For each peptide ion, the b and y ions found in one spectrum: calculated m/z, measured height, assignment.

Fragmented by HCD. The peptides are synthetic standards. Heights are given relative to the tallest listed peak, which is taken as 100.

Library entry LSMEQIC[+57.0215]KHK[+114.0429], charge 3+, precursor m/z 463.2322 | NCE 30
201.1234	16	b_2+
261.1557	16	y_1+
343.6738	1	y_4++
398.2146	18	y_2+
400.2158	3	y_5++
464.2451	9	y_6++
526.3096	9	y_3+
528.7664	20	y_7++
589.2650	3	b_5+
594.2866	43	y_8++
637.8026	100	y_9++
686.3403	29	y_4+
799.4243	18	y_5+
927.4829	8	y_6+
1056.5255	7	y_7+

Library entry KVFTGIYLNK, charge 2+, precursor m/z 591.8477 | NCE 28
147.1128	16	y_1+
228.1707	25	b_2+
261.1557	37	y_2+
374.2398	18	y_3+
375.2391	12	b_3+
476.2867	5	b_4+
533.3082	4	b_5+
537.3031	25	y_4+
646.3923	14	b_6+
650.3872	5	y_5+
707.4086	23	y_6+
808.4564	29	y_7+
809.4556	21	b_7+
922.5397	12	b_8+
955.5247	100	y_8+
1036.5826	7	b_9+
1054.5931	37	y_9+

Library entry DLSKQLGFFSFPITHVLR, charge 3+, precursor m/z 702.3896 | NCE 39
175.1190	20	y_1+
229.1183	8	b_2+
262.6688	6	y_4++
288.2030	5	y_2+
313.1927	6	y_5++
316.1503	2	b_3+
369.7347	2	y_6++
387.2714	12	y_3+
418.2610	16	y_7++
491.7953	2	y_8++
524.3303	14	y_4+
572.3038	10	b_5+
625.3780	41	y_5+
685.3879	3	b_6+
738.4621	16	y_6+
742.4094	7	b_7+
835.5148	100	y_7+
889.4778	8	b_8+
982.5833	13	y_8+
1069.6152	16	y_9+
1216.6837	5	y_10+
1420.7736	3	y_12+

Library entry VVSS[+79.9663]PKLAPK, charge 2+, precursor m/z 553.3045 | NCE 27
147.1128	18	y_1+
199.1441	67	b_2+
244.1656	90	y_2+
286.1761	5	b_3+
315.2027	20	y_3+
428.2867	9	y_4+
431.7253	2	b_8++
453.1745	4	b_4+
454.2361	58	y_8++
480.2517	2	b_9++
503.7703	77	y_9++
653.4344	41	y_6+
678.3222	6	b_6+
791.4063	11	b_7+
820.4329	9	y_7+
862.4434	95	b_8+
907.4648	100	y_8+
1006.5333	6	y_9+

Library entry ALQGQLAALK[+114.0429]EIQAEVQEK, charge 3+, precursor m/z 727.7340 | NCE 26
147.1128	6	y_1+
185.1284	30	b_2+
276.1554	5	y_2+
313.1870	23	b_3+
370.2085	11	b_4+
404.2140	8	y_3+
416.2140	5	y_7++
472.7560	4	y_8++
498.2671	9	b_5+
503.2824	10	y_4+
611.3511	13	b_6+
619.3486	9	b_11++
632.3250	15	y_5+
658.3463	18	y_10++
682.3882	14	b_7+
703.3621	35	y_6+
714.8883	15	y_11++
750.4069	21	y_12++
753.4254	8	b_8+
785.9254	36	y_13++
831.4207	51	y_7+
842.4674	36	y_14++
866.5094	5	b_9+
906.4967	16	y_15++
935.0074	100	y_16++
944.5048	21	y_8+
999.0367	38	y_17++
1073.5474	24	y_9+
1315.6852	10	y_10+

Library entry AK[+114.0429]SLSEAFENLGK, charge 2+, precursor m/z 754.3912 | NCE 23
147.1128	3	y_1+
204.1343	18	y_2+
314.1823	52	b_2+
317.2183	5	y_3+
401.2143	22	b_3+
431.2613	13	y_4+
514.2984	23	b_4+
560.3038	10	y_5+
601.3304	11	b_5+
681.3384	1	b_12++
707.3723	17	y_6+
718.8726	17	y_12++
730.3730	13	b_6+
778.4094	25	y_7+
801.4101	12	b_7+
907.4520	20	y_8+
948.4785	9	b_8+
994.4840	47	y_9+
1077.5211	8	b_9+
1107.5681	28	y_10+
1191.5641	3	b_10+
1194.6001	100	y_11+
1304.6481	14	b_11+
1361.6696	5	b_12+

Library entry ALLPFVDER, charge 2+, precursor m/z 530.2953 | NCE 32
175.1190	8	y_1+
185.1284	35	b_2+
298.2125	4	b_3+
304.1616	25	y_2+
381.6927	36	y_6++
419.1885	5	y_3+
438.2347	5	y_7++
518.2569	13	y_4+
665.3253	20	y_5+
762.3781	100	y_6+
875.4622	11	y_7+

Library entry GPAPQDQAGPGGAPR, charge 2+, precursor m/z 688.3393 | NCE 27
155.0815	4	b_2+
226.1186	7	b_3+
272.1717	5	y_2+
400.2303	1	y_4+
451.2299	1	b_5+
554.3045	5	y_6+
566.2569	4	b_6+
575.7836	100	y_12++
611.3260	16	y_7+
659.8286	1	y_14++
682.3631	8	y_8+
765.3526	2	b_8+
810.4217	6	y_9+
822.3741	1	b_9+
925.4486	6	y_10+
1053.5072	2	y_11+
1104.5068	2	b_13+
1150.5599	9	y_12+
1221.5970	3	y_13+

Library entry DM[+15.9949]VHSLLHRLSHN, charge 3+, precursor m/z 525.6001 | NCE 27
133.0608	45	y_1+
263.0696	52	b_2+
270.1197	7	y_2+
357.1517	5	y_3+
362.1380	10	b_3+
382.2015	6	y_6++
438.7436	5	y_7++
499.1969	10	b_4+
538.8016	52	y_9++
553.2822	7	b_9++
586.2290	3	b_5+
607.3311	100	y_10++
609.8242	6	b_10++
626.3369	5	y_5+
653.3403	21	b_11++
656.8653	69	y_11++
721.8697	29	b_12++
763.3958	6	y_6+
876.4799	2	y_7+
1076.5959	3	y_9+